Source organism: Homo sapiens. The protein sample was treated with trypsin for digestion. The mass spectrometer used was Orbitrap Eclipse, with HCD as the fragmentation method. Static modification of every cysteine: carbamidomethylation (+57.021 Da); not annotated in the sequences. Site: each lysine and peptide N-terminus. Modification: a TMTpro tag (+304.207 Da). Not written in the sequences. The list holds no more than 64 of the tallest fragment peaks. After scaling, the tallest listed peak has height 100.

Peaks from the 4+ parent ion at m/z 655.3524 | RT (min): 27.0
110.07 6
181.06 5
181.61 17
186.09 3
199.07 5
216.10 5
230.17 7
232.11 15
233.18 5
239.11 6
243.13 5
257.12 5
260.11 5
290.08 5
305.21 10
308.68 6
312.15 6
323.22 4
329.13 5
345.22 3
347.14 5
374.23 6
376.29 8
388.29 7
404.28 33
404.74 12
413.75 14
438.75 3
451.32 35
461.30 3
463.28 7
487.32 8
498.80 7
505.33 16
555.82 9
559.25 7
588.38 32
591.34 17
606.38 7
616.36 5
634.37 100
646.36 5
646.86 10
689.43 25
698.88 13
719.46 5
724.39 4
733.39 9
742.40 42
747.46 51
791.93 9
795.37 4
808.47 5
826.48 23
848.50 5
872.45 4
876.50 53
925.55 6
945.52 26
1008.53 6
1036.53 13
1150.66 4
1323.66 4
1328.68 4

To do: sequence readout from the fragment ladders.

In neutral form, the 4+ precursor at m/z 655.3524 has a mass of 2617.380 Da.

y series, reading in from the C-terminus, initial value water plus a proton (19.018):
y1 451.32: +432.30 = K(+304.21)
y2 588.38: +137.06 = H
y3 689.43: +101.05 = T
y4 826.48: +137.05 = H
y5 925.55: +99.07 = V
What remains between the final y ion and the whole peptide (MH+)? 1692.84 = a gap, left open

b ladder as read from the N-terminus, with a proton (1.007) as the base:
b1 404.28: +403.27 = V with the terminal +304.21
b2 505.33: +101.05 = T
b3 634.37: +129.04 = E
b4 747.46: +113.09 = L/I
b5 876.50: +129.04 = E
b6 1036.53: +160.03 = C(+57.02)

Between the cleavages of b 1036.53 and y 925.55, by the precursor mass: 657.32 = a gap, left open

These singly charged ions give only part of the sequence: VTELEC[gap 657.32]VHTHK. Leu and Ile weigh the same, so both are written L.

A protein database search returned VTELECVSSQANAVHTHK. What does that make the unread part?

The gap of 657.32 is VSSQANA, calculated 657.308.
Total: 2617.378 Da calculated, 2617.380 Da from the precursor.

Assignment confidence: firm, 99%
Peaks accounted for: 110.07 = immonium H, 186.09 = int(AN), 216.10 = int(SQ), 232.11 = int(CV-CO), 239.11 = int(HT), 243.13 = int(EL), 257.12 = int(ANA), 260.11 = int(CV), 290.08 = int(EC), 305.21 = cleaved tag, 329.13 = int(CVS-H2O), 345.22 = y3 2+, 347.14 = int(CVS), 376.29 = a1, 404.28 = b1, 404.74 = y4-H2O 2+, 413.75 = y4 2+, 451.32 = y1, 463.28 = y5 2+, 487.32 = b2-H2O, 498.80 = y6 2+, 505.33 = b2, 555.82 = y7 2+, 588.38 = y2, 591.34 = y8 2+, 606.38 = a3, 616.36 = b3-H2O, 634.37 = b3, 646.36 = y9-H2O 2+, 646.86 = y9-NH3 2+, 689.43 = y3, 698.88 = y10 2+, 719.46 = a4, 733.39 = y11-H2O 2+, 742.40 = y11 2+, 747.46 = b4, 791.93 = y12 2+, 808.47 = y4-H2O, 826.48 = y4, 848.50 = a5, 876.50 = b5, 925.55 = y5, 1008.53 = a6, 1036.53 = b6